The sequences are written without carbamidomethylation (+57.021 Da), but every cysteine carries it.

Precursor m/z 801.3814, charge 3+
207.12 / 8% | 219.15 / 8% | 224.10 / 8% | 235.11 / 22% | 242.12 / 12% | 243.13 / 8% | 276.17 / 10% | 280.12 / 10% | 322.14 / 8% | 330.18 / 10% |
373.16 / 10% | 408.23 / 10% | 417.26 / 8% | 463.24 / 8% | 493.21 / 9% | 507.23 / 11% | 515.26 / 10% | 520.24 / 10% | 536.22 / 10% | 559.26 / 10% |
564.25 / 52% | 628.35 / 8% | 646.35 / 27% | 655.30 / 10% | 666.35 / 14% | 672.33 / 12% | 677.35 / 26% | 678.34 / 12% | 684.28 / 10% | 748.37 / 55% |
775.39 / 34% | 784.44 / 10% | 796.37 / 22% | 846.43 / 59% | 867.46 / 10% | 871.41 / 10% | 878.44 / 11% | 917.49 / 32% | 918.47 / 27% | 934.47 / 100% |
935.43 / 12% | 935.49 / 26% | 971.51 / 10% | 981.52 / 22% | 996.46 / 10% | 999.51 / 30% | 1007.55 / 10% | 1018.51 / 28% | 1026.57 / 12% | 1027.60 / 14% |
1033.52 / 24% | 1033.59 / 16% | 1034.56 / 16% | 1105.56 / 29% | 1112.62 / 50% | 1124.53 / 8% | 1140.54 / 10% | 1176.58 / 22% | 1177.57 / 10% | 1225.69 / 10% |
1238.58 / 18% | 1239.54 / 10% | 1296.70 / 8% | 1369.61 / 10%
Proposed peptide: FVECFIAEQNMVSVAIGCATR (0.99)
Formula: C103H164N28O32S3 | Calculated monoisotopic mass: 2401.1229 Da | Precursor mass error: -0.2 ppm | Explained intensity: 29% | Stretches of unproven order: F1-C4, F5-I6, A7-E8, N10-M11, S13-V14, C18-A19, T20-R21
Annotation:
y9+ 934.47
y7+ 748.37
y5+ 564.25
y6+ 677.35
b6+ 796.37
y4+ 507.23
b4+ 536.22
b8+ 996.46
y2+ 276.17
y3-NH3+ 330.18
b11+ 1369.61
a2+ 219.15
b9+ 1124.53

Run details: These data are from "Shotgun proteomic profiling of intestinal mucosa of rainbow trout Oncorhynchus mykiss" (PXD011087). Sample from Oncorhynchus mykiss. The protease used was trypsin. Tandem mass spectra were obtained on TripleTOF 5600.